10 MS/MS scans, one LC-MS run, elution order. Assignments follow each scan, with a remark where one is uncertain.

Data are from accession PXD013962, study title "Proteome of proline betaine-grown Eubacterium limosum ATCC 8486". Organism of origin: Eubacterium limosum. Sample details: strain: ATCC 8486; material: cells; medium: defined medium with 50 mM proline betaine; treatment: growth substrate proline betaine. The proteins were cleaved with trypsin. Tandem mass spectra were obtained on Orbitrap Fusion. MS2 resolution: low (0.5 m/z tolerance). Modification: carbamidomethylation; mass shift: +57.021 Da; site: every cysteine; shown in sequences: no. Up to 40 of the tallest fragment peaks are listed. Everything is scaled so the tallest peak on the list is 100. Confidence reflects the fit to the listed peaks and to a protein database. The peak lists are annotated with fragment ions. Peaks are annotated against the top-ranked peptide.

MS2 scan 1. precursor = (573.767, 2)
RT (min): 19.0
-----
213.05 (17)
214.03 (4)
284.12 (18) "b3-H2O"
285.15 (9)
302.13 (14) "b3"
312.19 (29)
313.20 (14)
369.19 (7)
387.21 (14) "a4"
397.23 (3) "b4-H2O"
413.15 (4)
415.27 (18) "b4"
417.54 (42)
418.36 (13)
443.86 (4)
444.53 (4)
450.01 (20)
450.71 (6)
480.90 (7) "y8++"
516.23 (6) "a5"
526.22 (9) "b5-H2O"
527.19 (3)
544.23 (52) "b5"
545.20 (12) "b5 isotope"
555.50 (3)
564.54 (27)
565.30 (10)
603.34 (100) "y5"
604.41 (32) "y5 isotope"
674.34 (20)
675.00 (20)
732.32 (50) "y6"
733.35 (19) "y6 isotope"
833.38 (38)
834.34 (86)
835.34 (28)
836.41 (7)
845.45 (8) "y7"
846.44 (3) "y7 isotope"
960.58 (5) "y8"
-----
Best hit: AN(deam)DIEPETTR
Probability: 85%
Competing matches: anything else [15%]
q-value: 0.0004

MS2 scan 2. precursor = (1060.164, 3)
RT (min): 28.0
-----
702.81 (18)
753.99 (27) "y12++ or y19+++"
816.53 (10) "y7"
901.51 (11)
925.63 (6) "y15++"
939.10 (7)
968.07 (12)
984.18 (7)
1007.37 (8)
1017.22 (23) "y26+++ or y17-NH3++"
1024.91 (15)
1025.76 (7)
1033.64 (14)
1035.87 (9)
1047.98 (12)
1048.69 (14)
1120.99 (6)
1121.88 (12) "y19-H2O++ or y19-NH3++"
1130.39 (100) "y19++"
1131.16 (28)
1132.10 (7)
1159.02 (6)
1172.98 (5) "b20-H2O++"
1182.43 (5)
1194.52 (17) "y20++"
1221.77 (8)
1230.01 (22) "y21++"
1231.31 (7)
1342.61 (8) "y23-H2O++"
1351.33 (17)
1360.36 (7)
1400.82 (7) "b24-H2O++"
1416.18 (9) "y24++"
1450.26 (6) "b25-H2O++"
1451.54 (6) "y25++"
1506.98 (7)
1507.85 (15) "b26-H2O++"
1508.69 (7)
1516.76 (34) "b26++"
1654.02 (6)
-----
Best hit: EFAENEAKPIAQ(deam)EVDEEERFPQETVDK
Probability: 40%
Competing matches: EFAENEAKPIAQEVDEEERFPQ(deam)ETVDK [15%]; EFAENEAKPIAQEVDEEERFPQETVDK isolated at M+1 [10%]; anything else [35%]

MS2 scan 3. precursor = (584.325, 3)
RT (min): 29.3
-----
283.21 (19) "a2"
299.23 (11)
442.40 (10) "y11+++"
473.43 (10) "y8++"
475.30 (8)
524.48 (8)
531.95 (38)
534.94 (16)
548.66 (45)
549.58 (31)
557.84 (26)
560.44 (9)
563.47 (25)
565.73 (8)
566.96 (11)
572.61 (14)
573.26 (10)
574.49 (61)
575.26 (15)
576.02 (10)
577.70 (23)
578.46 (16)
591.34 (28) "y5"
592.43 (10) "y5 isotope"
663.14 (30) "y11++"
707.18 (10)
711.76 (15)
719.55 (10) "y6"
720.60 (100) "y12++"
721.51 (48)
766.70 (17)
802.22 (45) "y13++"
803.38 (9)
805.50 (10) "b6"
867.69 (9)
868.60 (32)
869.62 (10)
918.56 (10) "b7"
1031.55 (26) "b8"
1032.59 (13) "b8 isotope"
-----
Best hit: FYDHIELLKPALYK isolated at M+1
Probability: 99%
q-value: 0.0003

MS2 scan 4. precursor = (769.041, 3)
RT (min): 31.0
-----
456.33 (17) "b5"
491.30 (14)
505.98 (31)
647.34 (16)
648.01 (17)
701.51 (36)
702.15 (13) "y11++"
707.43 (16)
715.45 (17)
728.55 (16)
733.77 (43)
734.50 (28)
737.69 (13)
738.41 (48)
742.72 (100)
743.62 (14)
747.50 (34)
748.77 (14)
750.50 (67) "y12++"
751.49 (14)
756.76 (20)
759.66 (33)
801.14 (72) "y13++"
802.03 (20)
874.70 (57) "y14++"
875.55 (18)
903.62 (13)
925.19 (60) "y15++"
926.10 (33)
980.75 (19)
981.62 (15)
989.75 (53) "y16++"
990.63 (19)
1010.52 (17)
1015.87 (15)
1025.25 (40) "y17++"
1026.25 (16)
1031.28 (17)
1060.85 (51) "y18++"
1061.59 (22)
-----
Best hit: ALAAETFTPEDWQYANAHLR isolated at M+1
Probability: 90%
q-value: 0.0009

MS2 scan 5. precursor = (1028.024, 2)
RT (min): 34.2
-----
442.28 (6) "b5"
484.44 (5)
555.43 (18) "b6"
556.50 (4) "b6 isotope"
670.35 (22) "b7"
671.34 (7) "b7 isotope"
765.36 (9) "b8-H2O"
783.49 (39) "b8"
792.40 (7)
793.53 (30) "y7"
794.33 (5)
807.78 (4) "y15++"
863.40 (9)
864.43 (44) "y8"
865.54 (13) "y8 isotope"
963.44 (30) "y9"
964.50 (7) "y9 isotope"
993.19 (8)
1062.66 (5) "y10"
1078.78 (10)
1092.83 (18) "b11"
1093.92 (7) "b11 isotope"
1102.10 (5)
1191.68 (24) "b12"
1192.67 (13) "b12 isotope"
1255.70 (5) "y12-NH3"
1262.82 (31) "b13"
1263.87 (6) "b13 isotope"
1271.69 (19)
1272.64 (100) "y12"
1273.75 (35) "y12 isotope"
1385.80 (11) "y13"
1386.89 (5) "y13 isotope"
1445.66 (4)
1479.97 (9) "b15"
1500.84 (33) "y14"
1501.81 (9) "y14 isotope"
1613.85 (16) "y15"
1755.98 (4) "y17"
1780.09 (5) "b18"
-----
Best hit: AVEAAIDLPLVVAGCNN(deam)AEK
Probability: 50%
Competing matches: AVEAAIDLPLVVAGCN(deam)NAEK [50%]
These differ only in where the modification sits.
Species: Eubacterium limosum

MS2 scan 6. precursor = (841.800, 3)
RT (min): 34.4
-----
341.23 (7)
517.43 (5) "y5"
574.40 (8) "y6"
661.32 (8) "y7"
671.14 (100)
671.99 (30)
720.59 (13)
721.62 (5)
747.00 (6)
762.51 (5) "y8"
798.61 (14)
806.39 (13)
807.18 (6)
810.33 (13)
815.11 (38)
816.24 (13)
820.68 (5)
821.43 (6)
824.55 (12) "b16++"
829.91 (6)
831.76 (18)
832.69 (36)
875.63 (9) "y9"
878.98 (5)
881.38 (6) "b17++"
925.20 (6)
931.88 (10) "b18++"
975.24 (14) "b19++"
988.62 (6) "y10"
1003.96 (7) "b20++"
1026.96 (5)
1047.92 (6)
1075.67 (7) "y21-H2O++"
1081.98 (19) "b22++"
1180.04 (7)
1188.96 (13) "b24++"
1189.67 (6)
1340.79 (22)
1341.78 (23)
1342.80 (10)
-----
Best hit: GLALHVTSLQDINTAIITSGGVDVK isolated at M+1
Probability: 90%
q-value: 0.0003
Species: Eubacterium limosum

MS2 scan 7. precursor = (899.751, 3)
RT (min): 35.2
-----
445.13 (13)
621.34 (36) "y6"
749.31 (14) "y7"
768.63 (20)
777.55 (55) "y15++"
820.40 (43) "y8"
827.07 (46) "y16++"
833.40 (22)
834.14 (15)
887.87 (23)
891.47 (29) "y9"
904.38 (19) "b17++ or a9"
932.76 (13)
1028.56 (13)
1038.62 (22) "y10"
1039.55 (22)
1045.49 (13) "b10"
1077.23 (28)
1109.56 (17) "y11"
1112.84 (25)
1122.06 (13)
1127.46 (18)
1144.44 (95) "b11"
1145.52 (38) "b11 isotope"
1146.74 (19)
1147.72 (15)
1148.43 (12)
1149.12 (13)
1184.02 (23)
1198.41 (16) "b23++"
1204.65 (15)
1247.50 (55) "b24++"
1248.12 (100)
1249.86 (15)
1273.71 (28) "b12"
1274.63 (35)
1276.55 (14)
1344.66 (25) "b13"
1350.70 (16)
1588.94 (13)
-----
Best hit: AGLTIDDMDLVEAN(deam)EAFAAQSCAVGK
Probability: 85%
Competing matches: anything else [15%]
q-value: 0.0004
Species: Eubacterium limosum

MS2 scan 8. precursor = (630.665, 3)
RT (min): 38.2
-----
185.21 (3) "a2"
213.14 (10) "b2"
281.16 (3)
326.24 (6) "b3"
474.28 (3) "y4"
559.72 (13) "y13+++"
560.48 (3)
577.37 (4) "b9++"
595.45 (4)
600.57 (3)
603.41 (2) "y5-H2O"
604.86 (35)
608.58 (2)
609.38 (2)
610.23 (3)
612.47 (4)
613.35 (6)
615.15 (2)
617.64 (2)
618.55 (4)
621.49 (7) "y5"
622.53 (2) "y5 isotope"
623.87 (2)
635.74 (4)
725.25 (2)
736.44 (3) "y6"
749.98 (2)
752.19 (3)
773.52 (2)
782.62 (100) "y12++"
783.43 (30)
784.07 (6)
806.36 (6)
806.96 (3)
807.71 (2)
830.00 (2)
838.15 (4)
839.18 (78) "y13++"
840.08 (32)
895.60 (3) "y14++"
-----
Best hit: VLIPMHFWEDFSVIR isolated at M+1
Probability: 99%
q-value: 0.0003

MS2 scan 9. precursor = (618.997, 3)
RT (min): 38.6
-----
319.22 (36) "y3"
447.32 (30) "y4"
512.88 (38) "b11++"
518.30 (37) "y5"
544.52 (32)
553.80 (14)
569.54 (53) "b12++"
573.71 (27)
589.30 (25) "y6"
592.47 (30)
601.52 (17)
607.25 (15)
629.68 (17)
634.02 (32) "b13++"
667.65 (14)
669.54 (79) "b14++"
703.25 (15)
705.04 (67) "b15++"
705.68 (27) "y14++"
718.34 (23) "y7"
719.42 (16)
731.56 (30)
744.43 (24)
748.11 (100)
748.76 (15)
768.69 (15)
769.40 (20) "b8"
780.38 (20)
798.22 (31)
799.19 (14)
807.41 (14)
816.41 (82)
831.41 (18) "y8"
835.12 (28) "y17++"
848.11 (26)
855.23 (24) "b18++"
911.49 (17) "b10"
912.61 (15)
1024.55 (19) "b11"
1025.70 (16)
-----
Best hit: VSGDSPIIAALIEAAQN(deam)GK
Probability: 95%
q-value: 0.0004
Species: Eubacterium limosum

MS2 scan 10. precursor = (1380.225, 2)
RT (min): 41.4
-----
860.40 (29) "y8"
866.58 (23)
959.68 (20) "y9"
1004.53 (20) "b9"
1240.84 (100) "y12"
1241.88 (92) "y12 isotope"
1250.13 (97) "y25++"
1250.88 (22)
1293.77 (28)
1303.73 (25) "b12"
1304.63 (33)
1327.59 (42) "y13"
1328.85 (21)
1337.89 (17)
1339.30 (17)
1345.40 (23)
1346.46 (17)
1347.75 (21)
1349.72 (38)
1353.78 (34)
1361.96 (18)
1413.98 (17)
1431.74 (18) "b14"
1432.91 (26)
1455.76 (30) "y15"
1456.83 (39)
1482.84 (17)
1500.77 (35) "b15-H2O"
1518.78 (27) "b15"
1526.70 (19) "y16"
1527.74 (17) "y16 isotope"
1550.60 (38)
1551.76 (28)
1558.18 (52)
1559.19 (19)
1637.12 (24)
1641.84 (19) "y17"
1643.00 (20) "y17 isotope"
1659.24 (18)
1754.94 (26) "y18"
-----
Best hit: IFPEGVDFVLDAAGSPAIVNQGMGLIK isolated at M+1
Probability: 90%
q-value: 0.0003